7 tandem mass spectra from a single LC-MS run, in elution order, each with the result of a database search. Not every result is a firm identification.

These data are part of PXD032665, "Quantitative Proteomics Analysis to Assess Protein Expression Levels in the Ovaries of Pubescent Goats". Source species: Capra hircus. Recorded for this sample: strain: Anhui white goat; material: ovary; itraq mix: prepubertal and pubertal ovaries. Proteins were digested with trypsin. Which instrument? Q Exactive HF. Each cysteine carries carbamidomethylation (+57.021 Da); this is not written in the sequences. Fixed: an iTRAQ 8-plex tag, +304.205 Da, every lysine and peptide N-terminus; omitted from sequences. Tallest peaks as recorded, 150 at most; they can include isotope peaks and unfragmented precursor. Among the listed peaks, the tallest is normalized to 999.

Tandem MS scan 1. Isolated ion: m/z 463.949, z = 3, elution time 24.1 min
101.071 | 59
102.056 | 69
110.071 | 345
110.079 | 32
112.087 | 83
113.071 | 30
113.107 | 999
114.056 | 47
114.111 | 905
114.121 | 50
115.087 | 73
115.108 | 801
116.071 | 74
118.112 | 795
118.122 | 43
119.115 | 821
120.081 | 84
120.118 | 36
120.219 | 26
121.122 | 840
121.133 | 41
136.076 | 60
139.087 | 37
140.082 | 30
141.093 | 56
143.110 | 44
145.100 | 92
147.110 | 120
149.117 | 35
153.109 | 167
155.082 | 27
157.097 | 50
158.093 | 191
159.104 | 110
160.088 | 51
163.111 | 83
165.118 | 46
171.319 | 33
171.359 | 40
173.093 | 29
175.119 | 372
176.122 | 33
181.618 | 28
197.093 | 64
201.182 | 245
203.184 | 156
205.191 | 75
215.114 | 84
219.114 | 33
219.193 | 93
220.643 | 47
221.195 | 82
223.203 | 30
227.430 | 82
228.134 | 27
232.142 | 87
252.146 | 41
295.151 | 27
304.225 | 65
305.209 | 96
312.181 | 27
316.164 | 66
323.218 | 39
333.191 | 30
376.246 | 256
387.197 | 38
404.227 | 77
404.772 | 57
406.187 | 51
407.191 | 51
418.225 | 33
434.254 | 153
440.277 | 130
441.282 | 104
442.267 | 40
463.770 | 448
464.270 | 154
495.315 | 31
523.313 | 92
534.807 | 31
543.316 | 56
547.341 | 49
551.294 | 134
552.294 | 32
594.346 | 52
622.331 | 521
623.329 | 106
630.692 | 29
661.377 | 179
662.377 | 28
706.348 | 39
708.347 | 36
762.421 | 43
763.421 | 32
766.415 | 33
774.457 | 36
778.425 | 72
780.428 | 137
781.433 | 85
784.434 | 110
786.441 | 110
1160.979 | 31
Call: none found

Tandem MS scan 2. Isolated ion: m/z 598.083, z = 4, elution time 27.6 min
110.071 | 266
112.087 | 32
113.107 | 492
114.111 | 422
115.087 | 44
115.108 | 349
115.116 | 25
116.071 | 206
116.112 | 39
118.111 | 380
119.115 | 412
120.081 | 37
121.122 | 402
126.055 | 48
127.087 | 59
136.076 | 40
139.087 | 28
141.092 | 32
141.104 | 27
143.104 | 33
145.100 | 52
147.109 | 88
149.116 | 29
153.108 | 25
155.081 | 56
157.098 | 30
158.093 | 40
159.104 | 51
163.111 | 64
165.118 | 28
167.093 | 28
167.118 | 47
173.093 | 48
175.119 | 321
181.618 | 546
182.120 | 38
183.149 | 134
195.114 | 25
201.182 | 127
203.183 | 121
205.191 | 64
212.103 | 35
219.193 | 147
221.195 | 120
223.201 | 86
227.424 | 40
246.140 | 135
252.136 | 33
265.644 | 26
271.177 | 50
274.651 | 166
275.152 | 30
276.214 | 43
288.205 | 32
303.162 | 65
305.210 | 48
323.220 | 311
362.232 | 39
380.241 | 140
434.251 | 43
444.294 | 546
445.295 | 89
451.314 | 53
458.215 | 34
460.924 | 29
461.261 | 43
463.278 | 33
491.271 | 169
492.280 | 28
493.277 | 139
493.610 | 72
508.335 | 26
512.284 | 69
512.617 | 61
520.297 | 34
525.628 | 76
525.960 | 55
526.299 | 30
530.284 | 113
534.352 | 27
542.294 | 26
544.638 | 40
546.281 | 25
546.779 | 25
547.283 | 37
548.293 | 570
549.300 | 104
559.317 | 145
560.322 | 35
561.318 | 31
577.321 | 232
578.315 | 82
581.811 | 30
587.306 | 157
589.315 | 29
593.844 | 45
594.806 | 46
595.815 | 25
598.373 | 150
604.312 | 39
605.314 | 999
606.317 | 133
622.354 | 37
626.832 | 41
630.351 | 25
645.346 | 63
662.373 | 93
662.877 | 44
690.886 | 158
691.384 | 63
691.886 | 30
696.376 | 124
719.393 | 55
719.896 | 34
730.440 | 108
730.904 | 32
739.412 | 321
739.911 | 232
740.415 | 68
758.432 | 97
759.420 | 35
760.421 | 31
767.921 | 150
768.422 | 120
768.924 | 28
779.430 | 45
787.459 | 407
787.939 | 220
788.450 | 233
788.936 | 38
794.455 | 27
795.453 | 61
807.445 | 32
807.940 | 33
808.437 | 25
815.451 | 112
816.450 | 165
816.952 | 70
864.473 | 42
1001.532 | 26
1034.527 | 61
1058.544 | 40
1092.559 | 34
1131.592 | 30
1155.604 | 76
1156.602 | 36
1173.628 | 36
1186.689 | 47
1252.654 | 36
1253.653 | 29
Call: no confident match

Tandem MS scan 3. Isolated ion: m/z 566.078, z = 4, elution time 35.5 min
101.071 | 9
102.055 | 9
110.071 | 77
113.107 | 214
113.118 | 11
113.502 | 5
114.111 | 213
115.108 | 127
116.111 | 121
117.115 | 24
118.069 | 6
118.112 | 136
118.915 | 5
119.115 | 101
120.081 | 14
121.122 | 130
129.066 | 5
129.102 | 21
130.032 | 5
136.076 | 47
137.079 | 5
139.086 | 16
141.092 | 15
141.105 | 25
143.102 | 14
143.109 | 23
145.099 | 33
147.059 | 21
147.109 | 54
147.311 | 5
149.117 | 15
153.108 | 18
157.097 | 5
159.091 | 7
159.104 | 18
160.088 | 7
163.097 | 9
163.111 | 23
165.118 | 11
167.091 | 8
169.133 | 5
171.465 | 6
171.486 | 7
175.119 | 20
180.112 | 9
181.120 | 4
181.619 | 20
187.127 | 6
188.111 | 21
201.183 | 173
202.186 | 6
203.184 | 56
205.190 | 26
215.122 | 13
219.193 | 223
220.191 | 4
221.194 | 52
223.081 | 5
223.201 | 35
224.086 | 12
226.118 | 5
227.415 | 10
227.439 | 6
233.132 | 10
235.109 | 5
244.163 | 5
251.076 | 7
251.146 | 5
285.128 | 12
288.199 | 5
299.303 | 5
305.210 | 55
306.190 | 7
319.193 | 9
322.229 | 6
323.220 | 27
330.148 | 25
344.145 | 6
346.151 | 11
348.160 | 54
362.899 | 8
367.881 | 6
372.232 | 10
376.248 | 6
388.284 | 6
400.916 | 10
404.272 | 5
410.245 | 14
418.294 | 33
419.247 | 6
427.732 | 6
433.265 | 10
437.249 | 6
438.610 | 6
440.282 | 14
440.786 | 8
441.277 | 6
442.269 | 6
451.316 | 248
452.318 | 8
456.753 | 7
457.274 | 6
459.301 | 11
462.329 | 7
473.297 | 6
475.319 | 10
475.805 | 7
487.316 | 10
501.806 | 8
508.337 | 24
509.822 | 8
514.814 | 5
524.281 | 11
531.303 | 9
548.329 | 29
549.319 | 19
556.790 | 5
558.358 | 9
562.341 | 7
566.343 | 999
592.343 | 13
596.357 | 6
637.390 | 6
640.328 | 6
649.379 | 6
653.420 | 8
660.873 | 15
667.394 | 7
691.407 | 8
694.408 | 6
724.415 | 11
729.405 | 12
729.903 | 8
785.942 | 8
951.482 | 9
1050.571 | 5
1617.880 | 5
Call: no peptide assigned

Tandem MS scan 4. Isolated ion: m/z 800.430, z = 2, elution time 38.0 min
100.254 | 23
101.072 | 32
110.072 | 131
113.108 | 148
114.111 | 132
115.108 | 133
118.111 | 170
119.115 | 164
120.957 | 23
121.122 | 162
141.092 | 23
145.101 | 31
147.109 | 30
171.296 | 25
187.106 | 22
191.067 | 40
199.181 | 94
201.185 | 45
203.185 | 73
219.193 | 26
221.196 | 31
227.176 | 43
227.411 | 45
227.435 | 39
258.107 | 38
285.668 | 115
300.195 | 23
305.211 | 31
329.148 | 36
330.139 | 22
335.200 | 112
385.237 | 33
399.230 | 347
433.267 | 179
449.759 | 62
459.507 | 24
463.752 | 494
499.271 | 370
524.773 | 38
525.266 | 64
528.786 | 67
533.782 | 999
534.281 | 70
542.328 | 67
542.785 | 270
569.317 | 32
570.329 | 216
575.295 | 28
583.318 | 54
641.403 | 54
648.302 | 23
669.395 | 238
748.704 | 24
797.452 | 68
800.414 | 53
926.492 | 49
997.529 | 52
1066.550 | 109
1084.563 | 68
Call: QHVQEASVLLGD (confidence 90%)
Fragment annotation: Q immonium at 101.072, H immonium at 110.072, reporter ion at 113.108, reporter ion at 114.111, reporter ion at 115.108, reporter ion at 118.111, reporter ion at 119.115, reporter ion at 121.122, int(SV) at 187.106, y2 at 191.067, int(LL-28) at 199.181, int(LL) at 227.176, int(QE) at 258.107, cleaved tag at 305.211, b1 at 433.267, b6^2 at 499.271, b7-18^2 at 533.782, b7-18^2+i at 534.281, a2 at 542.328, b7^2 at 542.785, b2 at 570.329, y11-18^2 at 575.295, b8-18^2 at 583.318, a3 at 641.403, b3 at 669.395, b4 at 797.452, b5 at 926.492, b6 at 997.529, b7-18 at 1066.550, b7 at 1084.563

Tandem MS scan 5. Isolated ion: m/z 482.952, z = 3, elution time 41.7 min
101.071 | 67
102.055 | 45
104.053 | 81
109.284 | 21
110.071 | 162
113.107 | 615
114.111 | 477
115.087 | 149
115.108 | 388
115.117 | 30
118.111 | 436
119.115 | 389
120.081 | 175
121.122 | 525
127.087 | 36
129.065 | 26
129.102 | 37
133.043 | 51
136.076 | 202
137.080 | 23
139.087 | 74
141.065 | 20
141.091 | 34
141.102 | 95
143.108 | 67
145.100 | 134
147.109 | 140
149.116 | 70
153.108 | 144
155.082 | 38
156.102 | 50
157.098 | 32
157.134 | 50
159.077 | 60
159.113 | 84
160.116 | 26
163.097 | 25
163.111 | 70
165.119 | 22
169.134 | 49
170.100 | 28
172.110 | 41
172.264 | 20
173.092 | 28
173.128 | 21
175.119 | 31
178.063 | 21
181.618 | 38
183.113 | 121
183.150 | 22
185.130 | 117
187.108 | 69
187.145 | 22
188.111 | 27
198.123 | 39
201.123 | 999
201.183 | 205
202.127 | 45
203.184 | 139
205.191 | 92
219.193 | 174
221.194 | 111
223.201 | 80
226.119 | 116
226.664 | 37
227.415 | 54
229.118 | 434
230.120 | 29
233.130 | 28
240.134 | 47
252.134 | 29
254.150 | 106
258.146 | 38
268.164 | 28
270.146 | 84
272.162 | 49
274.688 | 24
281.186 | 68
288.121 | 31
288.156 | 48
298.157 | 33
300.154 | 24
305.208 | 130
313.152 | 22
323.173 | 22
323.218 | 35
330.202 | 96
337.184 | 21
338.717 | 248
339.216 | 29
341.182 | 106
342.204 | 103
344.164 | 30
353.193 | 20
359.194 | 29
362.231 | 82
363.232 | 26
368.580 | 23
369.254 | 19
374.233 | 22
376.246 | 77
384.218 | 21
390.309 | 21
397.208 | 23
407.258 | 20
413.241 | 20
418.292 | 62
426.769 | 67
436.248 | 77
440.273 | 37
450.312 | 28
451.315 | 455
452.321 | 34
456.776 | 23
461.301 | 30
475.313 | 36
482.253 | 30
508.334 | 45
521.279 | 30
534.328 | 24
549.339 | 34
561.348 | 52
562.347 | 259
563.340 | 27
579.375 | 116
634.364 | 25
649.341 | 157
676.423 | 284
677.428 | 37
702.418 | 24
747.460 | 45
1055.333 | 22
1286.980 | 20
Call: none found

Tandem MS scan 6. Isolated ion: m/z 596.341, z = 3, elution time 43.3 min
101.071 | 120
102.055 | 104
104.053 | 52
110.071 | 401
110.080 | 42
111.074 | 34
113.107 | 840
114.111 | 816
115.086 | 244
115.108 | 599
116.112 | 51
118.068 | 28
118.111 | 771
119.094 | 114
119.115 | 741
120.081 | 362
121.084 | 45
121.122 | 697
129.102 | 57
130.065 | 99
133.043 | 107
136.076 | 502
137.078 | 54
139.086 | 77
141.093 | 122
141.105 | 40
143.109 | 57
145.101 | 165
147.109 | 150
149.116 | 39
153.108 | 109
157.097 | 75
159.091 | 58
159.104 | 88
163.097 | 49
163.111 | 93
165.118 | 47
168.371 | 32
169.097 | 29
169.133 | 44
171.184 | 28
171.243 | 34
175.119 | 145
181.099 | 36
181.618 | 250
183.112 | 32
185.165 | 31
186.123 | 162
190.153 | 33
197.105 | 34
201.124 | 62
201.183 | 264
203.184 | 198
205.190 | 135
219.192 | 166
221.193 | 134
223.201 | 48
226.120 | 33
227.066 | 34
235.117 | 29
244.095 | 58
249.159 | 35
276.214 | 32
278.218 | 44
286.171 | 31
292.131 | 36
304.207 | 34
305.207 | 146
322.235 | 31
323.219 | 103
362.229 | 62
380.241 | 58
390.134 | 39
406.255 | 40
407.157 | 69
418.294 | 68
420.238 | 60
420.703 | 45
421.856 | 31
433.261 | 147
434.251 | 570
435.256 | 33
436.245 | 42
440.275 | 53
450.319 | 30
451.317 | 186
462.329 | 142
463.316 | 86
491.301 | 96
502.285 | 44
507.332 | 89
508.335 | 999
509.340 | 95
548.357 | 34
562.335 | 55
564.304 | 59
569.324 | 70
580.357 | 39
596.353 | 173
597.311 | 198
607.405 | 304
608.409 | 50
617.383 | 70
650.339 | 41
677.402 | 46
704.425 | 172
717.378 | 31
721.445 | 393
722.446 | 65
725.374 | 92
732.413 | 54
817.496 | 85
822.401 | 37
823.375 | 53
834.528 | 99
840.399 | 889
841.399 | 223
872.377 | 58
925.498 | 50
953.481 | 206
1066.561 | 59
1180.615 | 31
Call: unknown

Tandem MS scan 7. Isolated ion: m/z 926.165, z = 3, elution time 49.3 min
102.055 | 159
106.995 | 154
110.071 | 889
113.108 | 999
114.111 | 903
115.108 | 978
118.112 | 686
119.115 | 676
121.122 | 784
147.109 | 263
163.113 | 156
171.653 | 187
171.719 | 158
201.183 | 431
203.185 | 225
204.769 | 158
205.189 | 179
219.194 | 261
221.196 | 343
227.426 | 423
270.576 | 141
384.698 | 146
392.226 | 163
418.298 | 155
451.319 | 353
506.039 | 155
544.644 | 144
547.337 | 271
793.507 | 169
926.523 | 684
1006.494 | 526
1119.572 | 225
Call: unknown